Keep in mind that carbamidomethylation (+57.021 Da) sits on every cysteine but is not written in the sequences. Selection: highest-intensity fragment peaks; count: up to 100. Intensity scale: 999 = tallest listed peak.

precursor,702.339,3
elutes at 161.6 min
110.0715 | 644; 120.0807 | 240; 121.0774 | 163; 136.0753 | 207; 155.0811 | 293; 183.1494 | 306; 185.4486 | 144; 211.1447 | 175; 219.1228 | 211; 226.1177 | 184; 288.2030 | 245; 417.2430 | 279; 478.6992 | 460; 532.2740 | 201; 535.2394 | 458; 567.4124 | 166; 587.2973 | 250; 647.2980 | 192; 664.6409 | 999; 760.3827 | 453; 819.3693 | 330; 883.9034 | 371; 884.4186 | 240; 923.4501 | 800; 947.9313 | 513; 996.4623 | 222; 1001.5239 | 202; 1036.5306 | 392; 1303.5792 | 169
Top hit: LPGAEGFMEHLYLDDEIR
Certainty: confident, 99%
Explained intensity: 78%
From protein: Plastid lipid-associated protein/fibrillin conserved domain-containing protein (LOC112275294, A9RJA2)
Location: 354-371
Measured neutral mass: 2103.995 Da
Order not shown by the fragments: G3-A4, E5-E9, I17-R18
Ion assignments: 288.20 -> y_2 | 417.24 -> y_3 | 532.27 -> y_4 | 647.30 -> y_5 | 760.38 -> y_6 | 923.45 -> y_7 | 1036.53 -> y_8 | 587.30 -> y_9²⁺ | 883.90 -> y_14²⁺ | 947.93 -> y_16²⁺ | 996.46 -> y_17²⁺ | 664.64 -> y_17³⁺ | 211.14 -> b_2 | 535.24 -> b_10²⁺ | 183.15 -> a_2 | 155.08 -> int(PG) | 226.12 -> int(PGA) | 110.07 -> imm H | 120.08 -> imm F | 136.08 -> imm Y

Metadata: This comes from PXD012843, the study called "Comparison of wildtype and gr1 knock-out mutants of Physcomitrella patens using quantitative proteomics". The analysed material came from Physcomitrium patens. Sample details: material: protonema; treatment: low light; mixed genotypes: wild type background (plastid roGFP2 sensor line) and gr1 knockout. The peptides result from digestion with trypsin. Instrument: Q Exactive; fragmentation: HCD.